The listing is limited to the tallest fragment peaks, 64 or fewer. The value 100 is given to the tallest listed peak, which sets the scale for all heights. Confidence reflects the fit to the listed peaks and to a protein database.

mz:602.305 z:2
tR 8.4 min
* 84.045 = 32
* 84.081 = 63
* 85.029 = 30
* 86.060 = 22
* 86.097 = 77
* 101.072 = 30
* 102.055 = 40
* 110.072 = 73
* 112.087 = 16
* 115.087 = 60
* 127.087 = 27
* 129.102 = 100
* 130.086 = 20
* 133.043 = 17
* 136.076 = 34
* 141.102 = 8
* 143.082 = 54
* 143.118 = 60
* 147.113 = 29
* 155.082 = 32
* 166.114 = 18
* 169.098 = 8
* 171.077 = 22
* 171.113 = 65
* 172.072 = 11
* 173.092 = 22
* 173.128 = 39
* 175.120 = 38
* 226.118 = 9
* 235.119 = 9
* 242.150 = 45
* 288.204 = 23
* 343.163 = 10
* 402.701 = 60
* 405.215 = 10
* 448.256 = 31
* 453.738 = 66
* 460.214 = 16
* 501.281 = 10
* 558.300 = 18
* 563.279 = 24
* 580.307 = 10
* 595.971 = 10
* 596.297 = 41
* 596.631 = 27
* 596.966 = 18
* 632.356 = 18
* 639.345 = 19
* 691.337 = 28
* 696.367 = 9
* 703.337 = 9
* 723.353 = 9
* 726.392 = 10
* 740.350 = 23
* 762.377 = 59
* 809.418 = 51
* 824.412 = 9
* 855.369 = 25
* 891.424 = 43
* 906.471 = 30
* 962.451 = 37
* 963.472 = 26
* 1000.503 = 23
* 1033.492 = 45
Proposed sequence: AVAAEAQDTATR
Chance of being right: 99%
PTMs: none
Backbone bonds with an ion: 8 of 11
From protein: Laminin subunit alpha-5 (LAMA5, O15230)
Position in protein: 2634-2645
Species: Homo sapiens
Fragment ions: [(84.045, "E-H2O immonium"), (101.072, "Q immonium"), (102.055, "E immonium"), (112.087, "R-NH3 immonium"), (143.118, "a2"), (171.113, "b2"), (175.120, "y1"), (242.150, "b3"), (343.163, "int AAEA"), (448.256, "y4"), (563.279, "y5"), (691.337, "y6"), (762.377, "y7"), (891.424, "y8"), (962.451, "y9"), (1033.492, "y10")]

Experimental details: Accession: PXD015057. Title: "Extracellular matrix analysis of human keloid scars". The biological material was derived from Homo sapiens. The peptides result from digestion with trypsin. MS used: Q Exactive.